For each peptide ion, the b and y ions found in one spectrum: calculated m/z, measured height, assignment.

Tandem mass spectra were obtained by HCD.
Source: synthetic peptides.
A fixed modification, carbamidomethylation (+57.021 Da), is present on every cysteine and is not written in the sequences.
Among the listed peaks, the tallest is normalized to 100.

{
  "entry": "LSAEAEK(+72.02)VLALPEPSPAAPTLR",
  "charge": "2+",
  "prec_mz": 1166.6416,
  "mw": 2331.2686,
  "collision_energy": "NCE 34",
  "MZ": [175.119, 401.203, 472.240, 486.303, 557.341, 601.283, 725.430, 801.399, 900.467, 909.515, 1013.551, 1038.558, 1084.589, 1135.611, 1248.695, 1319.732, 1432.816, 1531.884],
  "RelativeIntensity": [12, 10, 2, 9, 2, 5, 6, 7, 6, 30, 3, 2, 4, 100, 26, 23, 20, 9],
  "assignment": ["y1", "b4", "b5", "y4", "y5", "b6", "y7", "b7", "b8", "y9", "b9", "y10", "b10", "y11", "y12", "y13", "y14", "y15"]
}

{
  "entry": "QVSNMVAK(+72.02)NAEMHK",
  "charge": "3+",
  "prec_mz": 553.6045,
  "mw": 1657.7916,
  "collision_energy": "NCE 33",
  "MZ": [147.113, 228.134, 284.172, 315.166, 415.212, 429.209, 465.229, 465.739, 500.748, 544.255, 550.282, 560.250, 615.292, 615.802, 729.335, 929.451, 1000.488, 1099.556],
  "RelativeIntensity": [88, 16, 33, 20, 22, 8, 23, 7, 44, 55, 13, 14, 42, 11, 74, 42, 100, 19],
  "assignment": ["y1", "b2", "y2", "b3", "y3", "b4", "y7++", "b8++", "y8++", "y4", "y9++", "b5", "y5", "y10++", "y6", "y7", "y8", "y9"]
}

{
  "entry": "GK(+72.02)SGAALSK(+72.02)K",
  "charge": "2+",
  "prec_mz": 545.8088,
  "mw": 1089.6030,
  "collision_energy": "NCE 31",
  "MZ": [147.113, 237.121, 258.145, 329.182, 345.177, 347.229, 373.724, 402.198, 417.240, 434.261, 472.756, 473.235, 517.298, 544.273, 547.345, 618.382, 657.357, 689.419, 746.441, 833.473, 944.505],
  "RelativeIntensity": [10, 1, 62, 5, 26, 19, 1, 1, 2, 33, 1, 2, 4, 1, 14, 20, 1, 8, 33, 100, 1],
  "assignment": ["y1", "b5++", "b2", "b7++", "b3", "y2", "y7++", "b4", "y8++", "y3", "b9++", "b5", "y9++", "b6", "y4", "y5", "b7", "y6", "y7", "y8", "b9"]
}